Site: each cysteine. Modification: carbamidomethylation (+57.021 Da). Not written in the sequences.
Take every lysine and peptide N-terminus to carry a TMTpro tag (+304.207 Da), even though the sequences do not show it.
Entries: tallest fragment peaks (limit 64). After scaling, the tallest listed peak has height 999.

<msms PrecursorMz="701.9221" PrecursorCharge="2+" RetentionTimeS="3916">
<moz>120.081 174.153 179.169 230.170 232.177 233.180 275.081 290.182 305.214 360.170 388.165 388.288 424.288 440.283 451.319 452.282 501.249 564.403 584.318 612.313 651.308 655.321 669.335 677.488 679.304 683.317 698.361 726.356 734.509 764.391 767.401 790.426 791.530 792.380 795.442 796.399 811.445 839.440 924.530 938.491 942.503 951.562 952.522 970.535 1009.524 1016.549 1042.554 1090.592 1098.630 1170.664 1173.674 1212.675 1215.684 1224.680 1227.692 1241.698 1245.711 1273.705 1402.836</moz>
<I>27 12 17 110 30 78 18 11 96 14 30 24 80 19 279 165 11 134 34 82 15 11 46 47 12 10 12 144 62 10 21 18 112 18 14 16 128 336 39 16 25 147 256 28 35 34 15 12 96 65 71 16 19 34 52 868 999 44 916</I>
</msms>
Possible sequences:
1) FCGGLIK (prob. 0.99)
Mods: only the fixed ones
Formula: C52[13C]14H109N11[15N]4O15S
Precursor error: -0.2 ppm
Explained intensity: 52%
Bonds covered: 6 of 6
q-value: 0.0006
Measured neutral mass: 1401.830 Da
Peak assignments: 120.081: immonium F, 275.081: int(CGG), 305.214: cleaved tag, 388.165: int(CGGL), 424.288: a1, 451.319: y1, 452.282: b1, 564.403: y2, 584.318: a2, 612.313: b2, 669.335: b3, 677.488: y3, 698.361: a4, 726.356: b4, 734.509: y4, 791.530: y5, 811.445: a5, 839.440: b5, 924.530: a6, 951.562: y6, 952.522: b6, 1402.836: p

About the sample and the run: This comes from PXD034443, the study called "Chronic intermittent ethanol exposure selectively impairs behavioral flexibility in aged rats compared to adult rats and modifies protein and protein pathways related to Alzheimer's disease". Sample species: Rattus norvegicus. Recorded for this sample: material: hippocampus; time: aged (70 weeks old at start); tmt mix: ethanol gavage and water gavage rats; fraction: 19. The digestion used trypsin. Run on Q Exactive HF.